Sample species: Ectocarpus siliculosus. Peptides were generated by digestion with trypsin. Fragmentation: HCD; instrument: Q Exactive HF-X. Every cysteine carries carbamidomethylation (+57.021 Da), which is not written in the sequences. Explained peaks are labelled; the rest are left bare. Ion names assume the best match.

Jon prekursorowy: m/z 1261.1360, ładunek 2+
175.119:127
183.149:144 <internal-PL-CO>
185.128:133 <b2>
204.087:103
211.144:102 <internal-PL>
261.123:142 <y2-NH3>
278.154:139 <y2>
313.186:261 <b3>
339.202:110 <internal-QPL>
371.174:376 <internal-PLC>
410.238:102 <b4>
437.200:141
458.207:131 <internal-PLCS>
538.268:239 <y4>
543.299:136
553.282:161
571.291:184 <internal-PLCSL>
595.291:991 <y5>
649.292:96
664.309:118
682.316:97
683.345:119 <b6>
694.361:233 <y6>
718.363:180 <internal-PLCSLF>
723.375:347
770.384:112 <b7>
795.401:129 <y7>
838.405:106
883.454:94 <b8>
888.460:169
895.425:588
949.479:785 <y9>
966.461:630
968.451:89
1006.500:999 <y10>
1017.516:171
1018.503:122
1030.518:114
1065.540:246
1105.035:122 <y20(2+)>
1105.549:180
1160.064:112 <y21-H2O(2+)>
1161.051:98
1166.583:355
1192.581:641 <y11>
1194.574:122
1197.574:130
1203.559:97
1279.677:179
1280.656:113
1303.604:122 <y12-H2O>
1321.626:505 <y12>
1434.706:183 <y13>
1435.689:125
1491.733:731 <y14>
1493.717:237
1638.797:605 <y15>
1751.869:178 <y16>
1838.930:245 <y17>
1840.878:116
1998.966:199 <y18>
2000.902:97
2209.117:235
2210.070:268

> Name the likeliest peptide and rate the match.
1. LAQPLCSLFGLEWGPGTVGPYMK | 99%

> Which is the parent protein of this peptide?
Uncharacterized protein (Esi_0010_0114, D8LC15), residues 177 to 199.

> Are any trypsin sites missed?
No missed sites.

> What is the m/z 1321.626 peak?
It is y12 at m/z 1321.626: the last 12 residues (EWGPGTVGPYMK), charge 1+.

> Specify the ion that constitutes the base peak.
m/z 1006.500 is due to y10, that is, the last 10 residues (GPGTVGPYMK), charge 1+.